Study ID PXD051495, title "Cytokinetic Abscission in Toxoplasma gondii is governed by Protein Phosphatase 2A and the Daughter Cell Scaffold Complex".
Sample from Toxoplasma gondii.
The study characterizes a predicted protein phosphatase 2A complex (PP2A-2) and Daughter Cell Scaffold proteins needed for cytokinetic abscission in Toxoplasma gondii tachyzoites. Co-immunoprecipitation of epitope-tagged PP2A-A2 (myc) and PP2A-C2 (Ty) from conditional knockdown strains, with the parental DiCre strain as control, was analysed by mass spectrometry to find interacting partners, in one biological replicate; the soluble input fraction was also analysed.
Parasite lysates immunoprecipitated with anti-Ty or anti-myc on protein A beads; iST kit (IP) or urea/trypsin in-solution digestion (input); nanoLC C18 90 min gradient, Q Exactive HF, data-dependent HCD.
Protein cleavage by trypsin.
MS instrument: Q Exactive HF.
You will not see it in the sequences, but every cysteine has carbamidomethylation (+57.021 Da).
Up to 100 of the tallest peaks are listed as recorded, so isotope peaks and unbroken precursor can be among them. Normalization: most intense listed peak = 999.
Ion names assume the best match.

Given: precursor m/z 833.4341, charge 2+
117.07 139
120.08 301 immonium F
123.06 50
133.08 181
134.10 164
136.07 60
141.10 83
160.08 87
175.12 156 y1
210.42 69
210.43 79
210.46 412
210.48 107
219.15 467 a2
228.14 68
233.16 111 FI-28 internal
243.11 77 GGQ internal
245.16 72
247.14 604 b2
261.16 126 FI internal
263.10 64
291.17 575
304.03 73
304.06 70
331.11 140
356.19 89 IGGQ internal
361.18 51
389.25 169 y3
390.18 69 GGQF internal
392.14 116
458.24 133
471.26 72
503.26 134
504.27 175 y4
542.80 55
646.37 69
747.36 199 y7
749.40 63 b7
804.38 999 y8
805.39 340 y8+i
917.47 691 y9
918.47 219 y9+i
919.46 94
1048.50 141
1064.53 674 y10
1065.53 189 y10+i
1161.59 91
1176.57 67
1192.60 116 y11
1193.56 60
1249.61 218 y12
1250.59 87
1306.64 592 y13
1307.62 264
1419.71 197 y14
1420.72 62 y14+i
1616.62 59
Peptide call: VFIGGQFLGGADDTIR [99%]
Elemental formula: C75H116N20O23
Calculated monoisotopic mass: 1664.8522 Da
Bonds covered: 11 of 15
Protein match: Putative glutaredoxin (TGRH88_010130, A0A7J6K975)
Species: Toxoplasma gondii
Observed mass: 1664.854 Da
Order not shown by the fragments: V1-F2, G10-D12, T14-I15
Probable second peptide in the scan: FDEILEASDGIMVAR (2+), giving b3 392.14, y6 646.37, y9 919.46, y10 1048.50, y11 1161.59